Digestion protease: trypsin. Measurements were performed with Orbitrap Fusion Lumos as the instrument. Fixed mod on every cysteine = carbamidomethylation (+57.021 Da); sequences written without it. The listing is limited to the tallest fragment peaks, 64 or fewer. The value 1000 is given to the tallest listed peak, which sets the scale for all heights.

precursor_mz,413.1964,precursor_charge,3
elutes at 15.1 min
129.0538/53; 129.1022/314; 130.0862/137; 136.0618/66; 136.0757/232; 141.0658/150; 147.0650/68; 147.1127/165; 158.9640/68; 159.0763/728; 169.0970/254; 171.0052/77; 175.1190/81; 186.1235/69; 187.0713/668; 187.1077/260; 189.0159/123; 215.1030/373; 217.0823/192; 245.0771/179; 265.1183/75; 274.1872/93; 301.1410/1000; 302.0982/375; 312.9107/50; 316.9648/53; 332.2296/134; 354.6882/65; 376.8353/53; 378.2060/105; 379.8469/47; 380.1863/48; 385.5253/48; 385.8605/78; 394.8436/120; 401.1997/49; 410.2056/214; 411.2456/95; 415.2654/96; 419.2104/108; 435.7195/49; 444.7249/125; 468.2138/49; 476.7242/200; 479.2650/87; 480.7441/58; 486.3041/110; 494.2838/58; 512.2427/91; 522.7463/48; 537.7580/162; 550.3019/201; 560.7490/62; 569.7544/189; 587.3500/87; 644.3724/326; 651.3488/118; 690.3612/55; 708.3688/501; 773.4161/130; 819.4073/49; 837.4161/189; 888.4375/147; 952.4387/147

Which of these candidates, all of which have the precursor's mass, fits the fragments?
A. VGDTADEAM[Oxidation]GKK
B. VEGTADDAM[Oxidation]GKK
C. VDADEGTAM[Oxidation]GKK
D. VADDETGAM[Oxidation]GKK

C = VDADEGTAM[Oxidation]GKK. Series b and y, matched ions: 5 for A, 7 for B, 14 for C and 11 for D.

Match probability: 99%
Marked peaks:
y7 708.3688
int(DAD) 302.0982
b2 215.1030
y7-64 644.3724
y1-18 129.1022
a2 187.1077
y8-18^2+ 410.2056
y5 550.3019
y9^2+ 476.7242
y11^2+ 569.7544
y8 837.4161
y1 147.1127
y11-64^2+ 537.7580
y9 952.4387
y9-64 888.4375
y1-17 130.0862
y3 332.2296
y8-64 773.4161
y9-64^2+ 444.7249
y6 651.3488
y5-64 486.3041
y8^2+ 419.2104
y4-64 415.2654
y10^2+ 512.2427
y6-64 587.3500
y4 479.2650
y7^2+ 354.6882
y11-18^2+ 560.7490
y7-18 690.3612
y8-18 819.4073
y9-17^2+ 468.2138